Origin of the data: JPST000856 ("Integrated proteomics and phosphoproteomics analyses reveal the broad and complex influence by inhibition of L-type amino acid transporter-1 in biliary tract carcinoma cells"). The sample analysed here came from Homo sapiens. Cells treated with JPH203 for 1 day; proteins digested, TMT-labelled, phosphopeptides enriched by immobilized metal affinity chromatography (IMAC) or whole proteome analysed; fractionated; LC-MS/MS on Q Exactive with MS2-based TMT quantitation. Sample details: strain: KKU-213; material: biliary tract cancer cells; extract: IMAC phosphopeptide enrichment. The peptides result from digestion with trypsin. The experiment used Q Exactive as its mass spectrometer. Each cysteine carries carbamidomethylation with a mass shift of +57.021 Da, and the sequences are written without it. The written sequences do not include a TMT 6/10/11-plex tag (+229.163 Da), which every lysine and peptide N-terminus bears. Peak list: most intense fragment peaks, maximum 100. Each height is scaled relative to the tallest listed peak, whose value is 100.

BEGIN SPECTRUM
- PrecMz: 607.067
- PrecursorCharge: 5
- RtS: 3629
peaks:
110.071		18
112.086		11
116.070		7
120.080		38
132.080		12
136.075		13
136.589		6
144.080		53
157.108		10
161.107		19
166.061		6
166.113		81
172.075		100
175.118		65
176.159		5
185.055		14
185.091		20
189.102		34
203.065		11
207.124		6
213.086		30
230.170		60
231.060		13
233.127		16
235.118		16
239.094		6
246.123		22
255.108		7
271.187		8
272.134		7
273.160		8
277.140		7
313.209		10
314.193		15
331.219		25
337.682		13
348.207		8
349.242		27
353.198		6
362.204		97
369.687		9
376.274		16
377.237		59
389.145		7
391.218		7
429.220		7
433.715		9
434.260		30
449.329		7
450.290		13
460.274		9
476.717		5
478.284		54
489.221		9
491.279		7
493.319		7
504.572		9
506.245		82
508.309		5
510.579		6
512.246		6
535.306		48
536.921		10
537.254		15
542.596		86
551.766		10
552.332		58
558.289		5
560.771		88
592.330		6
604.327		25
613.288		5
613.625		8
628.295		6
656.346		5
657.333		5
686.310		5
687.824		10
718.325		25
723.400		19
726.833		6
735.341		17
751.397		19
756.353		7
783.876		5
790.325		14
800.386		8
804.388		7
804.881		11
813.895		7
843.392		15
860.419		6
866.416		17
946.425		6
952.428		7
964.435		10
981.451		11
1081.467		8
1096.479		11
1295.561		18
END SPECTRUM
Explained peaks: 175.118 y1 +R, 331.219 y2 +R, 166.113 y2^2, 273.160 y4^2 +VD, 337.682 y5^2 +E, 860.419 y7 +GE, 512.246 y8^2 +Y, 560.771 y9^2 +P, 542.596 y13^3, 613.288 y15^3 +PD, 377.237 b1 +F, 478.284 b2 +T, 535.306 b3 +G, 157.108 y1-18, 313.209 y2-18, 314.193 y2-17, 429.220 y3-17, 656.346 y5-18, 657.333 y5-17, 843.392 y7-17, 551.766 y9-18^2, 687.824 y11-17^2, 756.353 y12-17^2, 804.388 y13-18^2, 804.881 y13-17^2, 460.274 b2-18, 604.327 b4-98, 751.397 b5-98, 866.416 b6-98, 981.451 b7-98, 1096.479 b8-98, 349.242 a1, 450.290 a2, 185.091 int(DP-28), 203.065 int(DD-28), 207.124 int(PH-28), 213.086 int(DP), 231.060 int(DD), 235.118 int(PH), 272.134 int(RD), 391.218 int(PHR), 506.245 int(DPHR), 718.325 int(PDPHRD), 110.071 immonium H, 112.086 immonium R-17, 120.080 immonium F, 136.075 immonium Y, 230.170 whole tag, 613.625 y15^3+i
Call: FTGS(+79.97)FDDDPDPHRDPYGEEVDRR - 99%
Modified residues: phosphorylation on S4
Bonds covered: 12 of 22
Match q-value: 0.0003
Protein match: Protein transport protein Sec16A (SEC16A, O15027)
Observed mass: 3030.299 Da